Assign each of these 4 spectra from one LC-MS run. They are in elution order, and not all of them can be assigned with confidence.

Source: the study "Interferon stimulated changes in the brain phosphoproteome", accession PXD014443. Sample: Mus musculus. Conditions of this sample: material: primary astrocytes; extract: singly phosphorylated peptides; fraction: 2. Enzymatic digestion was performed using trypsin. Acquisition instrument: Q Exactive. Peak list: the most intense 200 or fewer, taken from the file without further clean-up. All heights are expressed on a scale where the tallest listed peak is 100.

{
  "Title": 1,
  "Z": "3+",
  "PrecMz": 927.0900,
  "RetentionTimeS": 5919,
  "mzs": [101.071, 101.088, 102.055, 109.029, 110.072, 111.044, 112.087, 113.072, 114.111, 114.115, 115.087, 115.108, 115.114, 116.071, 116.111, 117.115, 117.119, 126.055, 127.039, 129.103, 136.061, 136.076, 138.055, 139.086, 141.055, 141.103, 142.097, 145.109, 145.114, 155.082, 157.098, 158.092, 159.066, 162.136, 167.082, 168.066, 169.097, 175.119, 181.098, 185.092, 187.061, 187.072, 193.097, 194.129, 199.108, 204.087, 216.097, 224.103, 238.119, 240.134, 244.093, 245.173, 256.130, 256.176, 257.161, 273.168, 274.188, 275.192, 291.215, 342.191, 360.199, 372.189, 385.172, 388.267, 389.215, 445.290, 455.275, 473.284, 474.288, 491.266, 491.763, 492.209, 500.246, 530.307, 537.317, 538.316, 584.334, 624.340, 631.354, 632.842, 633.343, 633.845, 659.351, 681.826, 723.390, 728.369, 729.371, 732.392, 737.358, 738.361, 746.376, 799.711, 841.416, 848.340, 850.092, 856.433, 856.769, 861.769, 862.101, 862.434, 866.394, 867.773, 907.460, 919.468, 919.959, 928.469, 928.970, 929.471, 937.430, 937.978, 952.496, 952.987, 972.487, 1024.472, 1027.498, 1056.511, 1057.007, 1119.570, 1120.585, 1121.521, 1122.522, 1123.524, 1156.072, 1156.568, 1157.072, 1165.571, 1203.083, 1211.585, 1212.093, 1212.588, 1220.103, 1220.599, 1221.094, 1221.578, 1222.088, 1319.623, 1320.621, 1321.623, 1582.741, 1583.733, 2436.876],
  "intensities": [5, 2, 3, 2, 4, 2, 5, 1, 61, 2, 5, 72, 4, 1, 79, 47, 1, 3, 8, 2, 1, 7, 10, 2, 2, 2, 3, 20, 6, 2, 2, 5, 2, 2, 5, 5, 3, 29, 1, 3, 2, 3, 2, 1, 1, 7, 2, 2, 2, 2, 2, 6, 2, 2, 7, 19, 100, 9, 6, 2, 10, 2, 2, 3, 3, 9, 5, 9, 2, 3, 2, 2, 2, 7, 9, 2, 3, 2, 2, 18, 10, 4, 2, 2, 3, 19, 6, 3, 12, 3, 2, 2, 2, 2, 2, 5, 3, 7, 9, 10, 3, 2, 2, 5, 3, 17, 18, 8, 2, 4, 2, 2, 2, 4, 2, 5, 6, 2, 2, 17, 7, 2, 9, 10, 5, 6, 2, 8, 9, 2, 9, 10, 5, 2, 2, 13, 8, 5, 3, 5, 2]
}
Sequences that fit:
  [+144.1021]-QSLGES[+79.9663]PRTLS[+79.9663]PTPSAEGYQDVR (80%)
  [+144.1021]-QSLGESPRT[+79.9663]LS[+79.9663]PTPSAEGYQDVR (10%)
  [+144.1021]-QSLGES[+79.9663]PRT[+79.9663]LSPTPSAEGYQDVR (10%)
From protein: Actin-binding LIM protein 1 (Ablim1, Q8K4G5)
Residues: 465-487
Assignments (best match): 175.12 is y1; 274.19 is y2; 389.22 is y3; 737.36 is y6; 866.39 is y7; 937.43 is y8; 1024.47 is y9; 1121.52 is y10; 1319.62 is y12; 273.17 is b1; 360.20 is b2; 473.28 is b3; 530.31 is b4; 659.35 is b5; 158.09 is y1-NH3; 256.18 is y2-H2O; 257.16 is y2-NH3; 372.19 is y3-NH3; 500.25 is y4-NH3; 342.19 is b2-H2O; 455.28 is b3-H2O; 728.37 is b6-H3PO4; 491.27 is b8-H3PO4++; 681.83 is b11-H3PO4++; 245.17 is a1; 445.29 is a3; 631.35 is a5; 157.10 is PS-CO internal; 167.08 is PS-H2O internal; 181.10 is PT-H2O internal; 185.09 is PS internal; 187.07 is GE internal; 199.11 is PT internal; 216.10 is QD-CO internal; 238.12 is PSA-H2O internal; 244.09 is QD internal; 256.13 is PSA internal; 385.17 is PSAE internal; 101.07 is immonium Q; 102.06 is immonium E; 112.09 is immonium R-NH3; 136.08 is immonium Y; 145.11 is whole tag; 114.11 is reporter; 114.12 is reporter; 115.11 is reporter; 115.11 is reporter; 116.11 is reporter; 117.12 is reporter; 117.12 is reporter; 275.19 is y2 M+1; 474.29 is b3 M+1; 491.76 is b8-H3PO4++ M+1; 729.37 is b6-H3PO4 M+1; 738.36 is y6 M+1; 1122.52 is y10 M+1; 1123.52 is y10 M+2; 1320.62 is y12 M+1; 1321.62 is y12 M+2

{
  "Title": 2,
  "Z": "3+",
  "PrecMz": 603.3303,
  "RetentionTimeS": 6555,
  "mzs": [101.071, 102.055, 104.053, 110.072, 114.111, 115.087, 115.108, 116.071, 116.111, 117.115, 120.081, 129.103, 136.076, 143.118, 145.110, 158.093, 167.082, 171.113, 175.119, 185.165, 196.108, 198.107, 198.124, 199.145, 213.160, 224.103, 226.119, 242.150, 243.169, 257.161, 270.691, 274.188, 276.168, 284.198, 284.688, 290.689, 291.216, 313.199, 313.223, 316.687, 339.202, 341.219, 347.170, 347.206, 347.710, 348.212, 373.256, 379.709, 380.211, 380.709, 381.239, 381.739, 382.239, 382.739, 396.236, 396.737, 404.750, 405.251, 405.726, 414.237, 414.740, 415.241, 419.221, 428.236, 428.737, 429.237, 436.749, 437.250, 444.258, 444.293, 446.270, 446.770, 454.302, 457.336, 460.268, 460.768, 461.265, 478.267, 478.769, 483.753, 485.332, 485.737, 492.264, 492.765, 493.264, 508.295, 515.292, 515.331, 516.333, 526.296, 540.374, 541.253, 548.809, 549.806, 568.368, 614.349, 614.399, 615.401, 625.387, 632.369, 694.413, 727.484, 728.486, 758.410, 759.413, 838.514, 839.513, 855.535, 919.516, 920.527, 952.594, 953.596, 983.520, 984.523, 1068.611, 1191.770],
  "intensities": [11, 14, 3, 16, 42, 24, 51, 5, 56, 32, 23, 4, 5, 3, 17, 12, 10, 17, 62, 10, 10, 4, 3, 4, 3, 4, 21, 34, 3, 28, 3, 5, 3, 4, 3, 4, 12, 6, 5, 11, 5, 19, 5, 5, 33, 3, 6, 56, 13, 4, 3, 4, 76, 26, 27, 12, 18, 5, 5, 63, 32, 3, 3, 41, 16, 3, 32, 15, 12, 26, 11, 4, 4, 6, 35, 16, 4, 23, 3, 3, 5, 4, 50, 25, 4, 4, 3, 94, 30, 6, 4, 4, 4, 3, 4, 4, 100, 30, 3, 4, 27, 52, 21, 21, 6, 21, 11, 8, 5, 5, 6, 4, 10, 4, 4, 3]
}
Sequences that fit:
  [+144.1021]-RALM[+15.9949]GS[+79.9663]PQLVAAVVR (99%)
Error: +1.6 ppm
Bonds covered: 11 of 14
From protein: Junction plakoglobin (Jup, Q02257)
Residues: 177-191
Assignments: 175.12 is y1; 274.19 is y2; 373.26 is y3; 444.29 is y4; 515.33 is y5; 614.40 is y6; 727.48 is y7; 855.54 is y8; 952.59 is y9; 485.33 is b3; 243.17 is b3++; 632.37 is b4; 316.69 is b4++; 541.25 is b8++; 158.09 is y1-NH3; 257.16 is y2-NH3; 838.51 is y8-NH3; 568.37 is b4-CH4SO; 625.39 is b5-CH4SO; 758.41 is b6-H3PO4; 379.71 is b6-H3PO4++; 428.24 is b7-H3PO4++; 983.52 is b8-H3PO4; 492.26 is b8-H3PO4++; 548.81 is b9-H3PO4++; 457.34 is a3; 143.12 is VA-CO internal; 171.11 is VA internal; 185.17 is LV-CO internal; 198.12 is PQ-CO internal; 199.15 is VV internal; 213.16 is LV internal; 226.12 is PQ internal; 242.15 is QL internal; 284.20 is LVA internal; 339.20 is PQL internal; 341.22 is QLV internal; 101.07 is immonium Q; 104.05 is immonium M; 145.11 is whole tag; 114.11 is reporter; 115.11 is reporter; 116.11 is reporter; 117.12 is reporter; 380.21 is b6-H3PO4++ M+1; 380.71 is b6-H3PO4++ M+2; 428.74 is b7-H3PO4++ M+1; 429.24 is b7-H3PO4++ M+2; 492.77 is b8-H3PO4++ M+1; 493.26 is b8-H3PO4++ M+2; 516.33 is y5 M+1; 615.40 is y6 M+1; 728.49 is y7 M+1; 759.41 is b6-H3PO4 M+1; 839.51 is y8-NH3 M+1; 953.60 is y9 M+1; 984.52 is b8-H3PO4 M+1

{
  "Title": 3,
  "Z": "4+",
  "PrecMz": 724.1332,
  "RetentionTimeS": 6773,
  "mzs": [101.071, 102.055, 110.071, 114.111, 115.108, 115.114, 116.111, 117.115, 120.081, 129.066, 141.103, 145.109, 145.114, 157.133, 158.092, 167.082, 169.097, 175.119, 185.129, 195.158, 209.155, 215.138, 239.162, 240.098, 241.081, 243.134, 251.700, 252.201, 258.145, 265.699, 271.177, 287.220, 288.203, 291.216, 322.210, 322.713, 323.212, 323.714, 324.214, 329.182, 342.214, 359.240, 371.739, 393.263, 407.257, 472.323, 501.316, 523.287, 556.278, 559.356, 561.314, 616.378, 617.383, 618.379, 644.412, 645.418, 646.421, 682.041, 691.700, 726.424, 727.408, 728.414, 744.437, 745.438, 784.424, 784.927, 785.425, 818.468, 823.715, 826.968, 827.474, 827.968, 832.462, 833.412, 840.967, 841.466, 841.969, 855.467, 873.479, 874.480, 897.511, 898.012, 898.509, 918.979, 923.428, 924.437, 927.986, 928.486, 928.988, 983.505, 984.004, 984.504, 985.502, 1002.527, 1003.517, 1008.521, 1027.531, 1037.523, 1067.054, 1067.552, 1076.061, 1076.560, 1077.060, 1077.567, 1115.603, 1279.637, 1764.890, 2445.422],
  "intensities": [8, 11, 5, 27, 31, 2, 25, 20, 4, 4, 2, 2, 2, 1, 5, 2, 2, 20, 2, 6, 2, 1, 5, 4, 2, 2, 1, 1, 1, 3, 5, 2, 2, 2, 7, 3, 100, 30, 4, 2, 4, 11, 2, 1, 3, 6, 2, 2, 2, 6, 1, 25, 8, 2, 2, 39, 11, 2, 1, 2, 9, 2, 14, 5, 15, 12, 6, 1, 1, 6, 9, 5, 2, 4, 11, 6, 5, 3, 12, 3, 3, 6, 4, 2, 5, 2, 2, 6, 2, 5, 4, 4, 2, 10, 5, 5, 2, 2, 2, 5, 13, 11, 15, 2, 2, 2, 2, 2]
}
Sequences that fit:
  [+144.1021]-K[+144.1021]LDPAQS[+79.9663]ASRENLLEEQGSIALR (50%)
  [+144.1021]-K[+144.1021]LDPAQSAS[+79.9663]RENLLEEQGSIALR (45%)
From protein: Spectrin alpha chain, non-erythrocytic 1 (Sptan1, P16546)
Residues: 1023-1045
Assignments (best match): 175.12 is y1; 288.20 is y2; 359.24 is y3; 472.32 is y4; 559.36 is y5; 616.38 is y6; 744.44 is y7; 873.48 is y8; 1002.53 is y9; 1115.60 is y10; 209.16 is b1++; 265.70 is b2++; 645.42 is b3; 323.21 is b3++; 371.74 is b4++; 407.26 is b5++; 833.41 is b12++; 158.09 is y1-NH3; 271.18 is y2-NH3; 342.21 is y3-NH3; 726.42 is y7-H2O; 727.41 is y7-NH3; 855.47 is y8-H2O; 927.99 is y17-H3PO4++; 1027.53 is y19-H3PO4++; 1076.06 is y20-H3PO4++; 784.42 is b12-H3PO4++; 840.97 is b13-H3PO4++; 897.51 is b14-H3PO4++; 141.10 is PA-CO internal; 157.13 is IA-CO internal; 169.10 is PA internal; 185.13 is IA internal; 215.14 is LE-CO internal; 243.13 is LE internal; 258.15 is GSI internal; 329.18 is GSIA internal; 101.07 is immonium Q; 102.06 is immonium E; 145.11 is whole tag; 114.11 is reporter; 115.11 is reporter; 115.11 is reporter; 116.11 is reporter; 117.12 is reporter; 323.71 is b3++ M+1; 324.21 is b3++ M+2; 617.38 is y6 M+1; 646.42 is b3 M+1; 728.41 is y7-NH3 M+1; 745.44 is y7 M+1; 784.93 is b12-H3PO4++ M+1; 785.43 is b12-H3PO4++ M+2; 841.47 is b13-H3PO4++ M+1; 841.97 is b13-H3PO4++ M+2; 874.48 is y8 M+1; 1076.56 is y20-H3PO4++ M+1; 1077.06 is y20-H3PO4++ M+2; 1077.57 is y20-H3PO4++ M+3

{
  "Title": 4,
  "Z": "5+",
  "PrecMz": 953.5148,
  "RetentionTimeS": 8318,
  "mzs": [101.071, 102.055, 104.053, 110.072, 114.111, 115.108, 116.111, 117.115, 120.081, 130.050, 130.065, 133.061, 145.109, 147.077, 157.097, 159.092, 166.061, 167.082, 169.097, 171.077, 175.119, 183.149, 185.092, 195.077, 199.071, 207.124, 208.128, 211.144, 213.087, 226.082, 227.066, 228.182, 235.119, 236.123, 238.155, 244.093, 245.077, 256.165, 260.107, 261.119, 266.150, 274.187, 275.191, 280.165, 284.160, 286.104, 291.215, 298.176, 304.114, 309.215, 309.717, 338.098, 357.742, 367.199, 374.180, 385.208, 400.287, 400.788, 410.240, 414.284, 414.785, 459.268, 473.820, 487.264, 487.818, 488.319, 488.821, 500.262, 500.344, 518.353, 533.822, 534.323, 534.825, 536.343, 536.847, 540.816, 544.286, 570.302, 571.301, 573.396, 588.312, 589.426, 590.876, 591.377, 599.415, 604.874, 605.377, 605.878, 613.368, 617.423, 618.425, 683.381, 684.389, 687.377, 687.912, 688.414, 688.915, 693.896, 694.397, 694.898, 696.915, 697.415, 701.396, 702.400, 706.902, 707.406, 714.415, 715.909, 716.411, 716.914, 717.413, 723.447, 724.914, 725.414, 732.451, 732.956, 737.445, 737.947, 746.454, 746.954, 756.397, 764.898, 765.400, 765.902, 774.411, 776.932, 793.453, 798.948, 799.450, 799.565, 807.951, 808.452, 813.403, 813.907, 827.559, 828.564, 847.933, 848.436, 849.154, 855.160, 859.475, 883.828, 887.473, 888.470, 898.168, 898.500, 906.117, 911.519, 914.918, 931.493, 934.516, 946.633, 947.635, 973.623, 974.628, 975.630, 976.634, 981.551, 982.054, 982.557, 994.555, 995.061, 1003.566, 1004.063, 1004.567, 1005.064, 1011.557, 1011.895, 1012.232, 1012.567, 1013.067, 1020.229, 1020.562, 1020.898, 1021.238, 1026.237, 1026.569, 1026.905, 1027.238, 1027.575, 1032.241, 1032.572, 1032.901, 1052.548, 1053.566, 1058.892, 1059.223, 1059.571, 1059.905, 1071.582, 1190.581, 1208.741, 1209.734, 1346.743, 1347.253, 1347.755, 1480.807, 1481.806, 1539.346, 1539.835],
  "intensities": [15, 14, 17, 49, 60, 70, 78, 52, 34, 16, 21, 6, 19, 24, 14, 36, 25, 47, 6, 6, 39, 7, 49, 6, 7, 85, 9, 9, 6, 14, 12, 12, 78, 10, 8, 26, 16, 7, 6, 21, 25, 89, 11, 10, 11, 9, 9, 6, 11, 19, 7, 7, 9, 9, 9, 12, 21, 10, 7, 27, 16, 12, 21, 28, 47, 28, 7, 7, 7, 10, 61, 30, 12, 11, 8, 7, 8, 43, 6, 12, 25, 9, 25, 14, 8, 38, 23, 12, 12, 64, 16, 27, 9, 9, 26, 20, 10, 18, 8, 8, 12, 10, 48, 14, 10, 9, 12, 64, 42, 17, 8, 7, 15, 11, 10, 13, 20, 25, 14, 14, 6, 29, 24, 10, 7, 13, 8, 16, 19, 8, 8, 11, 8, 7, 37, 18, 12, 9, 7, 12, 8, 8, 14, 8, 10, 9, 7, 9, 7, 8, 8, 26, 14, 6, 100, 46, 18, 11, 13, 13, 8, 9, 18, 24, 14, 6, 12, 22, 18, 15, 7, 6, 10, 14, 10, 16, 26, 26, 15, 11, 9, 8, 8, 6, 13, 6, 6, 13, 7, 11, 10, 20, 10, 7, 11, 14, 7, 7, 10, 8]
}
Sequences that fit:
  [+144.1021]-K[+144.1021]TVPLFPHPSVPSLSPTESK[+144.1021]PALQPS[+79.9663]PPTS[+79.9663]PVRTPLEVR (35%)
  [+144.1021]-K[+144.1021]TVPLFPHPSVPSLS[+79.9663]PTESK[+144.1021]PALQPSPPTS[+79.9663]PVRTPLEVR (15%)
  [+144.1021]-K[+144.1021]TVPLFPHPS[+79.9663]VPSLSPTESK[+144.1021]PALQPSPPTS[+79.9663]PVRTPLEVR (10%)
Assignments (best match): 175.12 is y1; 274.19 is y2; 613.37 is y5; 714.42 is y6; 533.82 is y9++; 764.90 is y13++; 518.35 is b2; 617.42 is b3; 309.22 is b3++; 357.74 is b4++; 827.56 is b5; 414.28 is b5++; 974.63 is b6; 487.82 is b6++; 536.34 is b7++; 1208.74 is b8; 604.87 is b8++; 696.92 is b10++; 746.45 is b11++; 715.91 is y13-H3PO4++; 847.93 is y15-H3PO4++; 1052.55 is y19-H3PO4++; 500.34 is b2-H2O; 599.42 is b3-H2O; 687.91 is b10-H2O++; 737.45 is b11-H2O++; 589.43 is a3; 799.57 is a5; 946.63 is a6; 157.10 is PS-CO internal; 167.08 is PS-H2O internal; 169.10 is PA internal; 183.15 is PL-CO internal; 185.09 is PS internal; 207.12 is PH-CO internal; 211.14 is PL internal; 235.12 is PH internal; 266.15 is PSV-H2O internal; 280.17 is TVP-H2O internal; 284.16 is PSV internal; 298.18 is TVP internal; 385.21 is PSLS internal; 410.24 is PALQ internal; 687.38 is PTESK[+144.1021] internal; 101.07 is immonium Q; 102.06 is immonium E; 110.07 is immonium H; 120.08 is immonium F; 145.11 is whole tag; 114.11 is reporter; 115.11 is reporter; 116.11 is reporter; 117.12 is reporter; 208.13 is PH-CO internal M+1; 236.12 is PH internal M+1; 275.19 is y2 M+1; 309.72 is b3++ M+1; 414.79 is b5++ M+1; 488.32 is b6++ M+1; 488.82 is b6++ M+2; 534.32 is y9++ M+1; 534.83 is y9++ M+2; 536.85 is b7++ M+1; 605.38 is b8++ M+1; 605.88 is b8++ M+2; 618.43 is b3 M+1; 688.41 is b10-H2O++ M+1; 688.92 is b10-H2O++ M+2; 697.42 is b10++ M+1; 716.41 is y13-H3PO4++ M+1; 716.91 is y13-H3PO4++ M+2; 717.41 is y13-H3PO4++ M+3; 737.95 is b11-H2O++ M+1; 746.95 is b11++ M+1; 765.40 is y13++ M+1; 765.90 is y13++ M+2; 828.56 is b5 M+1; 848.44 is y15-H3PO4++ M+1; 947.64 is a6 M+1; 975.63 is b6 M+1; 976.63 is b6 M+2